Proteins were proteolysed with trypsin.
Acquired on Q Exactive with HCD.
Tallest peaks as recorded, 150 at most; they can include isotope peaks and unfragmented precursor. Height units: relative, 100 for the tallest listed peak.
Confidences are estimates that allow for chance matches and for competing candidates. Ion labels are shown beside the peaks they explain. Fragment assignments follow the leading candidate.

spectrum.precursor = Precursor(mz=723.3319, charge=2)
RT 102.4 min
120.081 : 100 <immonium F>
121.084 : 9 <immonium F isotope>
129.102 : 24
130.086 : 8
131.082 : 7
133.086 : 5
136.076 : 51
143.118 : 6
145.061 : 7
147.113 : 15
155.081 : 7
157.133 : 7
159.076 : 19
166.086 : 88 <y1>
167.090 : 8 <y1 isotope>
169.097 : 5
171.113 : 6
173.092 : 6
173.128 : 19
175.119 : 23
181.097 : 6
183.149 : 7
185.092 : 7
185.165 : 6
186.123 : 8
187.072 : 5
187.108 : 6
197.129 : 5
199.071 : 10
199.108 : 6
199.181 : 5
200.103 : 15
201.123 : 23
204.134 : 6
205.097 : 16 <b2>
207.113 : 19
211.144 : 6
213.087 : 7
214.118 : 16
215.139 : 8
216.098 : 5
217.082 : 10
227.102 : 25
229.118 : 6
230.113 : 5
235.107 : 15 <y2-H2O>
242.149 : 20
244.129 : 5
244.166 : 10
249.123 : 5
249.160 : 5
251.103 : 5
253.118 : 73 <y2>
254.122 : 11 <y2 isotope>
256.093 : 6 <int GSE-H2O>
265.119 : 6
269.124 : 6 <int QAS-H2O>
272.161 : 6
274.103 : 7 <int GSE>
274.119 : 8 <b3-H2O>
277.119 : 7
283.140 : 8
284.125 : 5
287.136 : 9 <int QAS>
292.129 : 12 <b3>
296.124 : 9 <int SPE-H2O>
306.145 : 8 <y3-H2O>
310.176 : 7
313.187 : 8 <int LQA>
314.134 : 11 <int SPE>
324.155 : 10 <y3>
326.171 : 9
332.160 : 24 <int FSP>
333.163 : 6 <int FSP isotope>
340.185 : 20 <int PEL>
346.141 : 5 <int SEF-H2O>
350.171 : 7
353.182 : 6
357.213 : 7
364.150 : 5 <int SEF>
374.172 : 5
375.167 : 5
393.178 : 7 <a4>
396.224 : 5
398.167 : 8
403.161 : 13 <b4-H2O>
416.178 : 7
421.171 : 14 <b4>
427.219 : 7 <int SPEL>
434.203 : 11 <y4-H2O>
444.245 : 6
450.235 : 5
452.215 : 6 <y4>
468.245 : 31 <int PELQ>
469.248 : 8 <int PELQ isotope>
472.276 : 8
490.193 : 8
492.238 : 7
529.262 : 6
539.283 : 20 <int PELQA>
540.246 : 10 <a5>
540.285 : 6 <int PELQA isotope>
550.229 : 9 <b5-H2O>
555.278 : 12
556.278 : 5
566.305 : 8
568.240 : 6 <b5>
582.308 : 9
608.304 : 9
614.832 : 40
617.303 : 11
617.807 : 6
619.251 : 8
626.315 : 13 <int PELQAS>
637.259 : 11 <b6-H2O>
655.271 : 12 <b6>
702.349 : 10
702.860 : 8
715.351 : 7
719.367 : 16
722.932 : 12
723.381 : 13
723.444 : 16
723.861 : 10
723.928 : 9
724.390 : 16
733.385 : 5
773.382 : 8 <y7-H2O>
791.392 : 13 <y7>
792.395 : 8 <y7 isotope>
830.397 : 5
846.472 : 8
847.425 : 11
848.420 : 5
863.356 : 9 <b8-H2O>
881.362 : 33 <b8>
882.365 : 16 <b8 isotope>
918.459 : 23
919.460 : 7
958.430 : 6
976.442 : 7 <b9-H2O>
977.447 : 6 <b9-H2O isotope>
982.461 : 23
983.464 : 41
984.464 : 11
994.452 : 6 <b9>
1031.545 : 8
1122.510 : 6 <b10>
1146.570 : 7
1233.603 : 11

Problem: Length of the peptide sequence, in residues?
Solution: Residues: 13.

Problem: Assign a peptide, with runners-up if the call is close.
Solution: FGSEFSPELQASF
Est. probability: 99%
Runners-up: none

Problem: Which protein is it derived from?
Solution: Hemoglobin fetal subunit beta (P02081, Bos taurus), residues 117 to 129.

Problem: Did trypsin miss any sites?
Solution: Missed cleavages: none.